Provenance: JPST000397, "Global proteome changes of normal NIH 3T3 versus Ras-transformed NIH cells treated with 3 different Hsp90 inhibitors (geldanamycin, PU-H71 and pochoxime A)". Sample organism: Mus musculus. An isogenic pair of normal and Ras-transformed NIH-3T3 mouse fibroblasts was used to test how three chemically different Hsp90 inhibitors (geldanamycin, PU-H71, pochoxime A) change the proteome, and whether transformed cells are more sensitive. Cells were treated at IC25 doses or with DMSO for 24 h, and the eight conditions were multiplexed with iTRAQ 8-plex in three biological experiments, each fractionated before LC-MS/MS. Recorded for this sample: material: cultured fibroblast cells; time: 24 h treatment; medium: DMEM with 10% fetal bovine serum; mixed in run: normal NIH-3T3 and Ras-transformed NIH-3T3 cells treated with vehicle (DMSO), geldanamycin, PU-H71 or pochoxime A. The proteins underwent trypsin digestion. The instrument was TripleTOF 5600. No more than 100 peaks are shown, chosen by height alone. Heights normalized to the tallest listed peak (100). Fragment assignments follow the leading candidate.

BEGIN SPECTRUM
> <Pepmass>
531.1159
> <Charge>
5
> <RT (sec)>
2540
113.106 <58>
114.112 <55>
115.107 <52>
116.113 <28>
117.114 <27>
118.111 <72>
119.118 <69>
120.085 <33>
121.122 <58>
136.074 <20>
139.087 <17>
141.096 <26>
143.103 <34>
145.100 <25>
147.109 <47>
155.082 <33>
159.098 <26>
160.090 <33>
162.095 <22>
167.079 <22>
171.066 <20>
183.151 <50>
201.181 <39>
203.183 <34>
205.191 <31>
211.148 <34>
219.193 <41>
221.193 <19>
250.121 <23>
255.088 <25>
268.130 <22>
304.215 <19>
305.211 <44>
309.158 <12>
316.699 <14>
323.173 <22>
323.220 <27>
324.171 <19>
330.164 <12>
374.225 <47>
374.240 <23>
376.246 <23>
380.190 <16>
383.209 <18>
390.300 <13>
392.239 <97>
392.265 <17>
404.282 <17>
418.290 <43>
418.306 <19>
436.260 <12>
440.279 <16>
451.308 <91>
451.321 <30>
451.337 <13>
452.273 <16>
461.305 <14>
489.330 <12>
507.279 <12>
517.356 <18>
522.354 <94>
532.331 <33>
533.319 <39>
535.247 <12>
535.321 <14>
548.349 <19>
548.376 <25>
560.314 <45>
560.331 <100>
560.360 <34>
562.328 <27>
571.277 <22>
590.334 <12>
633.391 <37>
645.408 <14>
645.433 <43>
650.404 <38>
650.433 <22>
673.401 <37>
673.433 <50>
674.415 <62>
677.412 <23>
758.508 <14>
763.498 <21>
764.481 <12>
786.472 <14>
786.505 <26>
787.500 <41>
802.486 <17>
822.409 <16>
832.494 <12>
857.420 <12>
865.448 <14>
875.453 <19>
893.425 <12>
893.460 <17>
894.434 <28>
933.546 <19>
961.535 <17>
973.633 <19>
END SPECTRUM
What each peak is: 451.321 y1 +K[iTRAQ8plex], 522.354 y2 +A, 650.404 y3 +Q, 763.498 y4 +L, 973.633 y6 +PL, 933.546 y16^2+, 392.239 b1 +[iTRAQ8plex]-S, 560.331 b3 +PA, 786.505 b5 +LL, 633.391 y3-NH3, 832.494 y14-H2O^2+, 461.305 a2, 758.508 a5, 309.158 internal-GPPG, 323.173 internal-PPGA, 330.164 internal-TVE, 305.211 tag ion, 113.106 reporter ion, 114.112 reporter ion, 115.107 reporter ion, 116.113 reporter ion, 117.114 reporter ion, 118.111 reporter ion, 119.118 reporter ion, 121.122 reporter ion
First choice: [iTRAQ8plex]-SPALLPSTVEGPPGAPLLQAK[iTRAQ8plex], 90%
Monoisotopic mass: 2650.5519 Da
Matched intensity: 35%
Bonds covered: 8 of 20
Species: Mus musculus
Precursor neutral mass: 2650.543 Da
Order not shown by the fragments: P2-A3, P6-A15, P16-L17